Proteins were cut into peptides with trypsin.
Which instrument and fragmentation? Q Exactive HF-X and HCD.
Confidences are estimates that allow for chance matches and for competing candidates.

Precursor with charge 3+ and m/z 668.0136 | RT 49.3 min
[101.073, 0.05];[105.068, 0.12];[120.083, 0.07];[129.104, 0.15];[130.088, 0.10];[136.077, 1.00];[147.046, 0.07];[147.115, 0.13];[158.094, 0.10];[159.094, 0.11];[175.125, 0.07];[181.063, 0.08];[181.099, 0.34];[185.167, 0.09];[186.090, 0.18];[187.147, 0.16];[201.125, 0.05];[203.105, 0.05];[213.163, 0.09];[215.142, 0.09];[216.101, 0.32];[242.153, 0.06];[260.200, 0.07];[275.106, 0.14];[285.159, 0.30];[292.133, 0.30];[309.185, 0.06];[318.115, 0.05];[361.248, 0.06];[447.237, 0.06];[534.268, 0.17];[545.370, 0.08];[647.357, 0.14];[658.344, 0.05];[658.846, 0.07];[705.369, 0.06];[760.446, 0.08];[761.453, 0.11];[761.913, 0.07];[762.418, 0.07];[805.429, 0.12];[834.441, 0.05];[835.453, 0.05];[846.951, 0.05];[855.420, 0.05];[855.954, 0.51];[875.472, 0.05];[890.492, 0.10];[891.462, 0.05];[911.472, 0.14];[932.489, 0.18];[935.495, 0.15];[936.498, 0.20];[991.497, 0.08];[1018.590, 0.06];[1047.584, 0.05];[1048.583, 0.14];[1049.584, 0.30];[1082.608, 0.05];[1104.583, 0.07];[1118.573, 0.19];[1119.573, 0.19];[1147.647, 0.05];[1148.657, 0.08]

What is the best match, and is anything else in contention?
- YQTSLDFEKETDLATIK [99%]

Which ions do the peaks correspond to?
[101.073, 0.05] [immonium Q];[105.068, 0.12] [?];[120.083, 0.07] [immonium F];[129.104, 0.15] [y1-H2O];[130.088, 0.10] [y1-NH3];[136.077, 1.00] [immonium Y];[147.046, 0.07] [?];[147.115, 0.13] [y1];[158.094, 0.10] [?];[159.094, 0.11] [?];[175.125, 0.07] [?];[181.063, 0.08] [?];[181.099, 0.34] [?];[185.167, 0.09] [?];[186.090, 0.18] [?];[187.147, 0.16] [?];[201.125, 0.05] [?];[203.105, 0.05] [?];[213.163, 0.09] [?];[215.142, 0.09] [?];[216.101, 0.32] [?];[242.153, 0.06] [?];[260.200, 0.07] [y2];[275.106, 0.14] [b2-NH3];[285.159, 0.30] [?];[292.133, 0.30] [b2];[309.185, 0.06] [?];[318.115, 0.05] [?];[361.248, 0.06] [y3];[447.237, 0.06] [?];[534.268, 0.17] [?];[545.370, 0.08] [y5];[647.357, 0.14] [?];[658.344, 0.05] [?];[658.846, 0.07] [?];[705.369, 0.06] [y12++];[760.446, 0.08] [?];[761.453, 0.11] [y7];[761.913, 0.07] [y13++];[762.418, 0.07] [y13++ isotope];[805.429, 0.12] [y14++];[834.441, 0.05] [?];[835.453, 0.05] [?];[846.951, 0.05] [y15-H2O++];[855.420, 0.05] [?];[855.954, 0.51] [y15++];[875.472, 0.05] [?];[890.492, 0.10] [y8];[891.462, 0.05] [?];[911.472, 0.14] [y16-NH3++];[932.489, 0.18] [?];[935.495, 0.15] [?];[936.498, 0.20] [?];[991.497, 0.08] [?];[1018.590, 0.06] [y9];[1047.584, 0.05] [?];[1048.583, 0.14] [?];[1049.584, 0.30] [?];[1082.608, 0.05] [?];[1104.583, 0.07] [?];[1118.573, 0.19] [?];[1119.573, 0.19] [?];[1147.647, 0.05] [?];[1148.657, 0.08] [?]
Likely co-fragmented peptide: SQWGDLLSGQSR (2+, m/z 667.34): b2 216.101, y4 447.237, y5 534.268, y6 647.357, y8 875.472, y9 932.489, y10 1118.573